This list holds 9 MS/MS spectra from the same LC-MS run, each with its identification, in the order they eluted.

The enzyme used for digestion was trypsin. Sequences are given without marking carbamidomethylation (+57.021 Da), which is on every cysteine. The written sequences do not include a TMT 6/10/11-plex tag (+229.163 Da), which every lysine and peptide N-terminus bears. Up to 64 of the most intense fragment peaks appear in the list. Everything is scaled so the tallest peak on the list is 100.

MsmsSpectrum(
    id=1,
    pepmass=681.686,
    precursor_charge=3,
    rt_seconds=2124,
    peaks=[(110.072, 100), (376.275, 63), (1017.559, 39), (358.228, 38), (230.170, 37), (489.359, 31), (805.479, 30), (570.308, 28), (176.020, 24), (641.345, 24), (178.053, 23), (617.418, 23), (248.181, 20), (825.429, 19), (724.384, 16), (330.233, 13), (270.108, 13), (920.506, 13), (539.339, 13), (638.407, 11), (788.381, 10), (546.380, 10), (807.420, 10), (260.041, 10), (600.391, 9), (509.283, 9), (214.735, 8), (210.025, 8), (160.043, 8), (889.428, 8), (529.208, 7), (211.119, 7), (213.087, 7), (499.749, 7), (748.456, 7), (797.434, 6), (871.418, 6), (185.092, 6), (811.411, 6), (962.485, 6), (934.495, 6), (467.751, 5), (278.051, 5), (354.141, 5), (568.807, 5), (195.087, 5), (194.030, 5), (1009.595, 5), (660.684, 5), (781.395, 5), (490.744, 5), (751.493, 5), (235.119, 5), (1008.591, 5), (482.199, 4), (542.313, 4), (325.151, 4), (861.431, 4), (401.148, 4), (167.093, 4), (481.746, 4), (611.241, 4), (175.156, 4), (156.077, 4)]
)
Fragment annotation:
y1 +K	376.275
y2 +I	489.359
y3 +Q	617.418
y4 +M	748.456
y5 +G	805.479
y6 +D	920.506
y7 +P	1017.559
y7 2+	509.283
b1 +Q	358.228
b3 +PD	570.308
b4 +A	641.345
b5 +M[Oxidation]	788.381
b6 +T	889.428
y3-NH3	600.391
y8-H2O 2+	568.807
b5-CH4SO	724.384
b6-CH4SO	825.429
b6-H2O	871.418
b7-CH4SO	962.485
a1	330.233
a3	542.313
a6	861.431
int PD-CO	185.092
int PD	213.087
int HP	235.119
int PDG	270.108
int PDGM	401.148
int PDGMQ	529.208
immonium H	110.072
intact tag	230.170
Hits:
- QPDAM[Oxidation]THPDGMQIK [99%]
Matched intensity: 69%
Order taken from the database: P2-D3

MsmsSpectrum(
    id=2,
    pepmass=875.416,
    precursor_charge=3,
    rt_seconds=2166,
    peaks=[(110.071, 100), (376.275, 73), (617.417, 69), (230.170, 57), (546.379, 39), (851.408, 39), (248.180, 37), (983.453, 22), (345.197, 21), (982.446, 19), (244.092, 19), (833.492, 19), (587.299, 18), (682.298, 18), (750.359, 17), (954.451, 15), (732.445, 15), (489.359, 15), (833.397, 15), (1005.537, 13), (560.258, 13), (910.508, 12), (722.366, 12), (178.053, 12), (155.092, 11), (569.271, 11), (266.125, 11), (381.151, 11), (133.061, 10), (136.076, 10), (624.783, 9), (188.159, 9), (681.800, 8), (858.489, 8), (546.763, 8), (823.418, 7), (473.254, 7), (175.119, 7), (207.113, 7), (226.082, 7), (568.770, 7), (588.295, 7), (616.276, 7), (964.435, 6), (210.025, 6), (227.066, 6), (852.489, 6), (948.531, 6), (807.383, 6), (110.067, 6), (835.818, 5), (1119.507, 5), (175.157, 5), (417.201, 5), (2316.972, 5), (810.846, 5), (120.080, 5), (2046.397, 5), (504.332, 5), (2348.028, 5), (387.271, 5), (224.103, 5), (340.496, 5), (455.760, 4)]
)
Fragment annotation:
y1 +K	376.275
y2 +L	489.359
y3 +G	546.379
y4 +A	617.417
y5 +D	732.445
y6 +T	833.492
y8 +GD	1005.537
b1 +D	345.197
b2 +Q	473.254
b4 +GG	587.299
b5 +Y	750.359
b6 +T	851.408
b7 +M	982.446
b8 +H	1119.507
b8 2+	560.258
b10 2+ +QD	681.800
b6-H2O	833.397
b7-H2O	964.435
a5	722.366
a6	823.418
a7	954.451
int QD	244.092
int HQ	266.125
int HQD	381.151
immonium H	110.071
immonium Y	136.076
intact tag	230.170
b7 M+1	983.453
Hits:
- DQGGYTMHQDQEGDTDAGLK [99%]
Matched intensity: 70%
Protein match: Microtubule-associated protein tau (MAPT, P10636)
Protein's organism: Homo sapiens
Order taken from the database: Q9-D10, Q11-E12, G13-D14

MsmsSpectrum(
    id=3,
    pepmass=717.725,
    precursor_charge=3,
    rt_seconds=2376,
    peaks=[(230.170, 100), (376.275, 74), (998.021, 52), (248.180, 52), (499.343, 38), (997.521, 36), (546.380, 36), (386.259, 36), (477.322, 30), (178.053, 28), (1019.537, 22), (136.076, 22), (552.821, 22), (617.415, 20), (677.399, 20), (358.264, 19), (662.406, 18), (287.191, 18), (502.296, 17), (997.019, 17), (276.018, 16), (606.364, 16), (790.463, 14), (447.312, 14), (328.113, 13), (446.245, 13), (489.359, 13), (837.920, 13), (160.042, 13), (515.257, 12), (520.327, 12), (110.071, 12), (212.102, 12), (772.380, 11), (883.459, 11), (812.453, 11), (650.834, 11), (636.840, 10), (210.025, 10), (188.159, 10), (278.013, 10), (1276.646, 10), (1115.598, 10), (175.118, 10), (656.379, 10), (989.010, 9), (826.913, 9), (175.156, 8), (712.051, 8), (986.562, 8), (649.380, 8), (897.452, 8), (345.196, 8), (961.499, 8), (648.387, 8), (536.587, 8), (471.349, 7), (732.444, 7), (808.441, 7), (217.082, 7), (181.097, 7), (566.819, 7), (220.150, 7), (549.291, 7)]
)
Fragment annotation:
y1 +K	376.275
y2 +T	477.322
y3 +E	606.364
y4 +A	677.399
y5 +M	808.441
y7 +PN	1019.537
y12 2+	826.913
y13 2+ +I	883.459
b1 +G	287.191
b2 +V	386.259
b3 +I	499.343
b4 +Y	662.406
b5 +Q	790.463
b7 2+ +GR	502.296
b8 2+ +E	566.819
b13 2+	837.920
b7-NH3	986.562
b8-NH3	1115.598
a2	358.264
a3	471.349
precursor-NH3 3+	712.051
immonium Y	136.076
intact tag	230.170
Hits:
- GVIYQGREPNMAETK [99%]
Matched intensity: 47%
Order taken from the database: G6-R7, P9-N10

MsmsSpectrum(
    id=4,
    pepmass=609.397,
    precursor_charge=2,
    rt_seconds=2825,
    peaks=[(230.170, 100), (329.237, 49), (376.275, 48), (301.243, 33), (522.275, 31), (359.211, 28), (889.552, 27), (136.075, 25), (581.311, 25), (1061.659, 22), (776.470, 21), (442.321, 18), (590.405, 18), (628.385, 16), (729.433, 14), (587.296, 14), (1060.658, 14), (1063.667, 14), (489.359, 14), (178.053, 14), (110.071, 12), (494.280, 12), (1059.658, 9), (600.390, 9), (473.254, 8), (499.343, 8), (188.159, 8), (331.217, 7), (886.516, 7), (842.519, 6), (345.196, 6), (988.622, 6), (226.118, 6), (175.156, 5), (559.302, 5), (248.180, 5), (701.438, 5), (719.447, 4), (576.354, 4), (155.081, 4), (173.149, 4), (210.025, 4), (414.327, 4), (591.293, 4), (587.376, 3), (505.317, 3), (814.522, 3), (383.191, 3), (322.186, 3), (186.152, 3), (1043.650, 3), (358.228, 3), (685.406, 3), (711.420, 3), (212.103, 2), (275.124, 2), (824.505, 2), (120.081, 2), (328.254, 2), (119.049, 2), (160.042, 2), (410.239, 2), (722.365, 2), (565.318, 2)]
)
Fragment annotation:
y1 +K	376.275
y2 +I	489.359
y3 +T	590.405
y4 +E	719.447
y5 +G	776.470
y6 +L	889.552
b1 +V	329.237
b2 +L	442.321
b3 +G	499.343
b4 +E	628.385
b5 +T	729.433
b6 +I	842.519
y4-H2O	701.438
b5-H2O	711.420
b6-H2O	824.505
a1	301.243
a2	414.327
a6	814.522
precursor-H2O 2+	600.390
intact tag	230.170
Hits:
- VLGETIK [99%]
Matched intensity: 54%
Order taken from the database: none

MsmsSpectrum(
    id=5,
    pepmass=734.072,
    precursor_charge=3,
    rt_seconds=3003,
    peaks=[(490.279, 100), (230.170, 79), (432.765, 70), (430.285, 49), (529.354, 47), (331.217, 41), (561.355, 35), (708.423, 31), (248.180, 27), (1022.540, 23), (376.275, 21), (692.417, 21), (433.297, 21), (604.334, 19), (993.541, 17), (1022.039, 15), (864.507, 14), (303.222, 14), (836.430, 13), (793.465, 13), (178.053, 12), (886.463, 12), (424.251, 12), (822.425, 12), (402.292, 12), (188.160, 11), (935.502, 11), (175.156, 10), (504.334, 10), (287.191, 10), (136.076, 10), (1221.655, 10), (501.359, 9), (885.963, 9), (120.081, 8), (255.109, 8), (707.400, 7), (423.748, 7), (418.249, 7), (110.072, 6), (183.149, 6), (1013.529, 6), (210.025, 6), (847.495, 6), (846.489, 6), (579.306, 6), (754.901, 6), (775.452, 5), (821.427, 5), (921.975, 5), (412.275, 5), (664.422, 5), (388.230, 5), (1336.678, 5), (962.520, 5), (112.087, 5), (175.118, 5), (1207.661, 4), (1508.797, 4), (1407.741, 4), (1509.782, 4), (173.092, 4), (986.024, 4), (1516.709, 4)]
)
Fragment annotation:
y1 +K	376.275
y2 +G	433.297
y3 +A	504.334
y4 +G	561.355
y5 +F	708.423
y6 2+ +R	432.765
y7 2+ +D	490.279
y9 +ID	1207.661
y9 2+	604.334
y11 +AE	1407.741
y12 +T	1508.797
y12 2+	754.901
y13 2+ +Y	836.430
y14 2+ +V	885.963
y15 2+ +V	935.502
b1 +T	331.217
b2 +V	430.285
b3 +V	529.354
b4 +Y	692.417
b5 +T	793.465
b6 +A	864.507
b7 +E	993.541
b9 +ID	1221.655
b10 +D	1336.678
y6-NH3	847.495
y6-NH3 2+	424.251
y7-NH3	962.520
b2-H2O	412.275
b5-H2O	775.452
b6-H2O	846.489
a1	303.222
a2	402.292
a3	501.359
a4	664.422
int TA	173.092
immonium R-NH3	112.087
immonium F	120.081
immonium Y	136.076
intact tag	230.170
y14 2+ M+1	886.463
Hits:
- TVVYTAEIDDRFGAGK [98%]
Matched intensity: 78%
Order taken from the database: I8-D9

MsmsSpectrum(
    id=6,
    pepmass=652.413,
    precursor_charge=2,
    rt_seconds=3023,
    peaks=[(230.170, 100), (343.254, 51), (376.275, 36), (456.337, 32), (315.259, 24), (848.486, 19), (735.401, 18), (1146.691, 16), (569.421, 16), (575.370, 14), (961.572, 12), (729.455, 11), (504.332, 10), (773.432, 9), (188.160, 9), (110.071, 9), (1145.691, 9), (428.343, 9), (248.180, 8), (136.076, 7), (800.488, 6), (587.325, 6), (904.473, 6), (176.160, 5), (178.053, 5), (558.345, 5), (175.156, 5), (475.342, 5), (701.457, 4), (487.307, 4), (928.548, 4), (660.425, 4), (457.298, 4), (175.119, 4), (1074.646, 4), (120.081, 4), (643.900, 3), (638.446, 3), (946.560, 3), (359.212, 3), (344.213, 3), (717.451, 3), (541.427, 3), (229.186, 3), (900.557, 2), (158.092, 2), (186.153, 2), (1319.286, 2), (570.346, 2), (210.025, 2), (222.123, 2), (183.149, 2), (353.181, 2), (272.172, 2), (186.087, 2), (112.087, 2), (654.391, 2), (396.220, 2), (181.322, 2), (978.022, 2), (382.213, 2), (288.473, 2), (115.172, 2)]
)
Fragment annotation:
y1 +K	376.275
y2 +Q	504.332
y3 +A	575.370
y4 +C	735.401
y5 +L	848.486
y6 +I	961.572
b1 +L	343.254
b2 +I	456.337
b3 +L	569.421
b4 +C	729.455
b5 +A	800.488
b6 +Q	928.548
y2-NH3	487.307
y3-NH3	558.345
a1	315.259
a2	428.343
a3	541.427
a4	701.457
a6	900.557
precursor-NH3 2+	643.900
intact tag	230.170
Hits:
- LILCAQK [99%]
Matched intensity: 69%
Order taken from the database: none

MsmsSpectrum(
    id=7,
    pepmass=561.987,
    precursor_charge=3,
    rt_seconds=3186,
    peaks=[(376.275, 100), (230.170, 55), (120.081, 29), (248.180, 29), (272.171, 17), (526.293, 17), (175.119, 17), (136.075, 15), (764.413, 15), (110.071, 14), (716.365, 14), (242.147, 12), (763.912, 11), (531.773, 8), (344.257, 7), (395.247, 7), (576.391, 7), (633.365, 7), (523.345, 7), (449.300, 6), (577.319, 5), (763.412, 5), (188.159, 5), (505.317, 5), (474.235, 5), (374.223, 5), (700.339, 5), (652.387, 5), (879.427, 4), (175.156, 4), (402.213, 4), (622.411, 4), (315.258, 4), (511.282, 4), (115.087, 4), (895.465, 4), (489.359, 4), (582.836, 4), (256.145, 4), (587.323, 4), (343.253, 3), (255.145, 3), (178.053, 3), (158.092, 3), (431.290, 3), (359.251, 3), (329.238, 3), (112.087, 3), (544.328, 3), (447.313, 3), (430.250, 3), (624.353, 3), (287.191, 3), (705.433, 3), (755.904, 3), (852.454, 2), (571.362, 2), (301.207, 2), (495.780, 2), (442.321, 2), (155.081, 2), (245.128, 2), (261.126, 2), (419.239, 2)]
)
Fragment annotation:
y1 +K	376.275
y2 +F	523.345
y3 +V	622.411
b1 +A	301.207
b2 +E	430.250
b3 +F	577.319
b7 2+	531.773
y1-NH3	359.251
y6-H2O 2+	495.780
immonium R-NH3	112.087
immonium F	120.081
intact tag	230.170
Hits:
- AEFVRDDVFK [99%]
Matched intensity: 40%
Order taken from the database: V4-D7

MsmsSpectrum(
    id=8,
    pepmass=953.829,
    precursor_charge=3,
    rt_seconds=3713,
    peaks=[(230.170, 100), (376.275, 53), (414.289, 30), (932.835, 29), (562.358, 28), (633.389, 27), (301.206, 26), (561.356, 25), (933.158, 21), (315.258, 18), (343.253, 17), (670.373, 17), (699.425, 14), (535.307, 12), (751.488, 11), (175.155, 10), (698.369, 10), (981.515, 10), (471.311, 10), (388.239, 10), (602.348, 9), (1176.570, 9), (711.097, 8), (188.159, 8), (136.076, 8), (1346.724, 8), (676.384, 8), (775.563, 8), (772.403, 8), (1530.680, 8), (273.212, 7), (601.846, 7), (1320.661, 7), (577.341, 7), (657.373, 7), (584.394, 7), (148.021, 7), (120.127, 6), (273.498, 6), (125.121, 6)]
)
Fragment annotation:
y1 +K	376.275
y2 +W	562.358
y3 +A	633.389
y8 2+	601.846
y11 2+ +PDE	772.403
b2 +TG	388.239
b3 +F	535.307
b4 +Y	698.369
a4	670.373
immonium Y	136.076
intact tag	230.170
y8 2+ M+1	602.348
Hits:
- TGFYM[Oxidation]SLIGTPDEQRVADAWK [90%]
Matched intensity: 46%
Order taken from the database: T1-G2, M5-T10, P11-E13, Q14-D18

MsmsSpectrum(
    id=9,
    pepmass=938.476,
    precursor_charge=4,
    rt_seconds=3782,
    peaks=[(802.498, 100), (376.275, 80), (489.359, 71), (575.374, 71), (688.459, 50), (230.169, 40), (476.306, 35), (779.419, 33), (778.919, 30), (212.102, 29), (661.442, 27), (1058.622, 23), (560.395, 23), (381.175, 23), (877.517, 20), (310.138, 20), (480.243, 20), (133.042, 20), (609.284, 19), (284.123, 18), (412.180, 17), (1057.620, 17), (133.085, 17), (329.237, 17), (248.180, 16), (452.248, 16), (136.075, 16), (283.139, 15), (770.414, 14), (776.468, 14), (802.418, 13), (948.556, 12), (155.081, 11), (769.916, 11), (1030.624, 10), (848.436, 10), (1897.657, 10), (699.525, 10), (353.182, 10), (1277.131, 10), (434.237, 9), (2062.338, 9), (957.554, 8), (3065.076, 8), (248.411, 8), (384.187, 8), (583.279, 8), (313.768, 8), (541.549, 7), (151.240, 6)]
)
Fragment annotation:
y1 +K	376.275
y2 +L	489.359
y3 +A	560.395
y4 +T	661.442
y5 +D	776.468
y6 +T	877.517
y7 +A	948.556
y13 2+	778.919
b1 +V	329.237
b2 +F	476.306
b3 +V	575.374
b4 +I	688.459
b5 +N	802.498
b8 +PGT	1057.620
y13-H2O 2+	769.916
y13-NH3 2+	770.414
int PG	155.081
int NP	212.102
int PNA	283.139
int PDA	284.123
int PPD	310.138
int PGTP	353.182
int PPDA	381.175
int TPNA	384.187
int PNAE	412.180
int PPDAV	480.243
int PPDAVE	609.284
immonium C(cam)	133.042
immonium Y	136.075
intact tag	230.169
y13 2+ M+1	779.419
Hits:
- VFVINPGTPNAECGVSYCPPDAVEATDTALK [90%]
Matched intensity: 81%
Order taken from the database: P6-T8, P9-C18, P19-E24